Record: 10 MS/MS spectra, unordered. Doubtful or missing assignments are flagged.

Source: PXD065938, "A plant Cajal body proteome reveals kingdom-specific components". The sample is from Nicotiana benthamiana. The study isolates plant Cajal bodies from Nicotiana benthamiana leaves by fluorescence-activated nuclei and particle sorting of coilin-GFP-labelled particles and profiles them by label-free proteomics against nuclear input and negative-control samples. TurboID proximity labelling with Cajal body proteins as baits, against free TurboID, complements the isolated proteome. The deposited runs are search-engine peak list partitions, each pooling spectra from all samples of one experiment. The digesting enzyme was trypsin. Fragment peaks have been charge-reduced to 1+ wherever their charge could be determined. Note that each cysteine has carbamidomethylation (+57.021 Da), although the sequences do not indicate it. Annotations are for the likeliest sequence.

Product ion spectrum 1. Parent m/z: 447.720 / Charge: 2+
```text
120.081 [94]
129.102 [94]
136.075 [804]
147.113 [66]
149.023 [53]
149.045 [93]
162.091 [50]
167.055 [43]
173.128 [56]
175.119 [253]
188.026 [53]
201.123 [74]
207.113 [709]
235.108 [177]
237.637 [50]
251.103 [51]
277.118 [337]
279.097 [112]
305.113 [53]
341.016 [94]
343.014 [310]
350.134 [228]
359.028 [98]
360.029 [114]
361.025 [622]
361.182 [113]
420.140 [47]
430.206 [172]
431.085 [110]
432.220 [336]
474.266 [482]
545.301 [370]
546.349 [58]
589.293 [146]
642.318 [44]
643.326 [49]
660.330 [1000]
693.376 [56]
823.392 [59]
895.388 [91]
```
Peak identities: 175.12 = y1, 361.18 = y3, 432.22 = y4, 545.30 = y5, 660.33 = y6, 823.39 = y7, 235.11 = b2, 350.13 = b3, 642.32 = y6-H2O, 207.11 = a2, 251.10 = internal-YD-CO, 279.10 = internal-YD, 136.08 = Y immonium
Assignment: AYDLAADR (0.98)
Chemical formula: C38H59N11O14

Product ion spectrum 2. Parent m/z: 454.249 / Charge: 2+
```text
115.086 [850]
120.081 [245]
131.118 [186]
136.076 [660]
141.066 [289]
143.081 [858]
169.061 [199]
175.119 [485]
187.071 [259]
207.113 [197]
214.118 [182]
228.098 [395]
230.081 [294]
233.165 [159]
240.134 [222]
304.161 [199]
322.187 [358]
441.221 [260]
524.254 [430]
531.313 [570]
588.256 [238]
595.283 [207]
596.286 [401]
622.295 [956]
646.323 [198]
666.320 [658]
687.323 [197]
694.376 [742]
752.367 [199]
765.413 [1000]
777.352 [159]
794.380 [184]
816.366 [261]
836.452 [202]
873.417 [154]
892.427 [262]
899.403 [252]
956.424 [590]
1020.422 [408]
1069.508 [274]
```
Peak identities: 531.31 = y5, 694.38 = y6, 765.41 = y7, 836.45 = y8, 143.08 = b2, 214.12 = b3, 115.09 = a2, 136.08 = Y immonium
Assignment: AAAYGEVVK (0.70); none of these (0.30)

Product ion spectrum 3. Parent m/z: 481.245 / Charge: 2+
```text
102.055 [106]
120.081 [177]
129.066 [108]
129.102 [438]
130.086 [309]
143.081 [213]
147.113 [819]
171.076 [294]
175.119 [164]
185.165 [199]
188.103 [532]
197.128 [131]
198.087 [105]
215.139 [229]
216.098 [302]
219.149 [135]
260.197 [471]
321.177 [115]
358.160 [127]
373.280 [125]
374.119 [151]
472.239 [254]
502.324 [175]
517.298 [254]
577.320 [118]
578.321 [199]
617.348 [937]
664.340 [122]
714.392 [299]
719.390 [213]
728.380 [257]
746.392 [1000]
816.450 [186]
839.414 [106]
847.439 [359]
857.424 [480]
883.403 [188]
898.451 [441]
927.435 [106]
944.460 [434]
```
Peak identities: 147.11 = y1, 260.20 = y2, 373.28 = y3, 502.32 = y4, 617.35 = y5, 746.39 = y6, 847.44 = y7, 216.10 = b2, 129.10 = y1-H2O, 130.09 = y1-NH3, 728.38 = y6-H2O, 198.09 = b2-H2O, 188.10 = a2, 472.24 = prec-H2O^2, 358.16 = internal-DEI, 374.12 = internal-EDE, 102.06 = E immonium
Assignment: NTEDEILK (0.99)
Chemical formula: C40H68N10O17

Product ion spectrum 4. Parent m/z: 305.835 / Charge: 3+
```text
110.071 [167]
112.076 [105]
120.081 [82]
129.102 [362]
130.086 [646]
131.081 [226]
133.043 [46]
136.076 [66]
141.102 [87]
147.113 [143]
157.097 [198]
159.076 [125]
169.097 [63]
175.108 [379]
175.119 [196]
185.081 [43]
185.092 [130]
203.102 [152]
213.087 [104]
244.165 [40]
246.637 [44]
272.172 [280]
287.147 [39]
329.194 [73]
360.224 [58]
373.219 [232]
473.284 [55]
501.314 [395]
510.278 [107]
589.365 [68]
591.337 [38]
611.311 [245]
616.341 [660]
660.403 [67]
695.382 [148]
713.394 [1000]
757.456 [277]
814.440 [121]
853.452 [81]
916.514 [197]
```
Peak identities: 175.12 = y1, 272.17 = y2, 373.22 = y3, 501.31 = y4, 616.34 = y5, 713.39 = y6, 814.44 = y7, 203.10 = b2, 695.38 = y6-H2O, 185.09 = b2-H2O, 175.11 = a2, 213.09 = internal-PD
Assignment: TTPDKTPR (0.99)
Chemical formula: C38H66N12O14

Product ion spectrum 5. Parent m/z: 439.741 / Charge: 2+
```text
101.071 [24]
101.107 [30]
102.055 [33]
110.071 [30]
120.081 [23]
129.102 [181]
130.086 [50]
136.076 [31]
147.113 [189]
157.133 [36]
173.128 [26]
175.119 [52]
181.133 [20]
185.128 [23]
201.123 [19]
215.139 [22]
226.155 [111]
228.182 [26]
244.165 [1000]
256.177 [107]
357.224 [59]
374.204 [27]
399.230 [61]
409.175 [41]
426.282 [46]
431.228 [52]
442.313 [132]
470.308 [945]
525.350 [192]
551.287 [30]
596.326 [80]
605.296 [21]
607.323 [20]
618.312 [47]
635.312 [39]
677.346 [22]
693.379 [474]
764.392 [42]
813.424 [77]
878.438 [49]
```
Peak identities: -
Assignment: no confident match

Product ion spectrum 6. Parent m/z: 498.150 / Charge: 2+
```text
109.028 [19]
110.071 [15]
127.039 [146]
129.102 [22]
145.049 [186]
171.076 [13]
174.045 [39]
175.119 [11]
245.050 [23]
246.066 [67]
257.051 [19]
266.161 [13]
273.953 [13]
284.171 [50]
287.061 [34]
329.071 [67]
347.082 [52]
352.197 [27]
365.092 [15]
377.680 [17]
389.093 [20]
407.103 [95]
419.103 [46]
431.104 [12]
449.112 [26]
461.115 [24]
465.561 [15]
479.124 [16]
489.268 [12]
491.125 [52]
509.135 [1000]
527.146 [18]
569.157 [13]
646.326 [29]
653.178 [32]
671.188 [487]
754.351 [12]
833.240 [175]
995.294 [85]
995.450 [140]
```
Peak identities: -
Assignment: no reliable match

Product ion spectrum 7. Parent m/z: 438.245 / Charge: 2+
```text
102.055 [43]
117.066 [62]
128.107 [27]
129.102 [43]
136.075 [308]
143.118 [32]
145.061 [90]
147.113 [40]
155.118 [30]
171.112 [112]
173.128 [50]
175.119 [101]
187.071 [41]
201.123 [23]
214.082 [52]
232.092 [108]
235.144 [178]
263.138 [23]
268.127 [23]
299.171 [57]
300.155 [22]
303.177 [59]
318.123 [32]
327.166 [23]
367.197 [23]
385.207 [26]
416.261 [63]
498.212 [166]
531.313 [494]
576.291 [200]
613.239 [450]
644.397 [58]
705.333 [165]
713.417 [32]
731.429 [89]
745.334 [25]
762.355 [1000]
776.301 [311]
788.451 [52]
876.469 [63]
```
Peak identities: 147.11 = y1, 531.31 = y5, 644.40 = y6, 731.43 = y7, 788.45 = y8, 145.06 = b2, 232.09 = b3, 129.10 = y1-H2O, 713.42 = y7-H2O, 214.08 = b3-H2O, 327.17 = b4-H2O, 117.07 = a2, 385.21 = internal-SLPS
Assignment: SGSLPSTVK (0.95)
Chemical formula: C37H66N10O14

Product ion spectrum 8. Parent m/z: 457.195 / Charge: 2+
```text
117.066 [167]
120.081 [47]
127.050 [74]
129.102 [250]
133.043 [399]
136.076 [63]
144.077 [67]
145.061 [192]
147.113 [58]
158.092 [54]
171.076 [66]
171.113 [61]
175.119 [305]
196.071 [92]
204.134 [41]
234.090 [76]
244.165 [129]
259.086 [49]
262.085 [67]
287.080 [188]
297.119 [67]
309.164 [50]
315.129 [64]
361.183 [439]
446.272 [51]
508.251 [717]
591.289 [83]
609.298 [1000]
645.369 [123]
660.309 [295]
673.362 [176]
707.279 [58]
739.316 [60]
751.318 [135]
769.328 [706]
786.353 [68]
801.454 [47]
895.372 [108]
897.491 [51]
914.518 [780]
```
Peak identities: 175.12 = y1, 361.18 = y3, 508.25 = y4, 609.30 = y5, 769.33 = y6, 145.06 = b2, 158.09 = y1-NH3, 591.29 = y5-H2O, 751.32 = y6-H2O, 127.05 = b2-H2O, 287.08 = b3-H2O, 117.07 = a2, 234.09 = internal-CT-CO, 262.09 = internal-CT, 120.08 = F immonium, 133.04 = C(cam) immonium
Assignment: GSCTFGER (0.90)
Chemical formula: C36H56N12O14S

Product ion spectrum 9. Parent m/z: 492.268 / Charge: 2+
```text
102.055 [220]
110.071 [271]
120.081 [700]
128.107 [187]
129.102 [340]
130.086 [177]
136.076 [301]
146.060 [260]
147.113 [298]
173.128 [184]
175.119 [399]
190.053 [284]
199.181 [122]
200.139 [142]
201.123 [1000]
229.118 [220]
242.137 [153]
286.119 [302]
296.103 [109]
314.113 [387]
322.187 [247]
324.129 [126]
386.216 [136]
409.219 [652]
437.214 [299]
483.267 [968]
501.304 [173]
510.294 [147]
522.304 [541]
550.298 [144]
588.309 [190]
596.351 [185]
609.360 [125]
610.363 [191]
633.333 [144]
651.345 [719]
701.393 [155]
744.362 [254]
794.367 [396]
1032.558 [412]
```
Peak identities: -
Assignment: not identified

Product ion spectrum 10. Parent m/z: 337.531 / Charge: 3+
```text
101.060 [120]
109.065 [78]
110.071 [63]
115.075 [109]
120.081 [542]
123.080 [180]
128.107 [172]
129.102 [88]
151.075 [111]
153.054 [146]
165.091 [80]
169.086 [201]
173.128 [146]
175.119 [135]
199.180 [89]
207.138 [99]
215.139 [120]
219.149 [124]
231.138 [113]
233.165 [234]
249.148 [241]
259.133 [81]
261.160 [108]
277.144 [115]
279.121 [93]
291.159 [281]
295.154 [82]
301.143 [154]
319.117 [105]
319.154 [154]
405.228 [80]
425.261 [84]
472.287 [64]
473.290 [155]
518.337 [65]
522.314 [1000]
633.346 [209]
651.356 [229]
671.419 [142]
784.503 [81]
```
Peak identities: 175.12 = y1, 425.26 = y3, 522.31 = y4, 651.36 = y5, 633.35 = y5-H2O, 219.15 = a2, 110.07 = H immonium, 120.08 = F immonium
Assignment: VFLEPHLR (0.85); none of these (0.15)
Chemical formula: C48H75N13O11